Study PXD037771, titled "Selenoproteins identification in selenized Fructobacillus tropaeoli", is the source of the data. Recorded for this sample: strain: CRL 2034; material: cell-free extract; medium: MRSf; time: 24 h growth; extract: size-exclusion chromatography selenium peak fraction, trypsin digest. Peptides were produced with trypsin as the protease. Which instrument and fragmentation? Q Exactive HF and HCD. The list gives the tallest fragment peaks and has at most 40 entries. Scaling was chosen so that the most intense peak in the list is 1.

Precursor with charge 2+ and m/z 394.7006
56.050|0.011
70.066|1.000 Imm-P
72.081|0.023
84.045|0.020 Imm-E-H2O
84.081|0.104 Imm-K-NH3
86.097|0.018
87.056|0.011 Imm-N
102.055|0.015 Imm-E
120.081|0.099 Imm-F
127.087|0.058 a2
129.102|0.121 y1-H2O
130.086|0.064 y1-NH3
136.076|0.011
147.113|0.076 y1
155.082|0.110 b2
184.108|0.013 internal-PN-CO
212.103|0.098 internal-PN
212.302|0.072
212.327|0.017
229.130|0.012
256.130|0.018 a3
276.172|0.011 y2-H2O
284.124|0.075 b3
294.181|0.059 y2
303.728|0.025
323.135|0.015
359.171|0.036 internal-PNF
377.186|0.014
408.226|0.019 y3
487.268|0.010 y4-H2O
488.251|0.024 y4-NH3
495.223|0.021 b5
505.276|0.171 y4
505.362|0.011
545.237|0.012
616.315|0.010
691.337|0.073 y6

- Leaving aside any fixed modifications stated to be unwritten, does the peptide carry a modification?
  Negative.

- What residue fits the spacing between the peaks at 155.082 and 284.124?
  Gap: 129.042 | Match: glutamate (E) | Residue mass: 129.043

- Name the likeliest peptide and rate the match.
  PGEPNFK
Estimated probability: 99%

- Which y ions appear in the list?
  y1, y2, y3, y4 and y6.

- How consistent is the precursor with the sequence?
  Taking 394.7005 as the calculated m/z, the error equals +0.2 ppm.

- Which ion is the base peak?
  That's Imm-P at m/z 70.066, in other words the immonium ion of proline.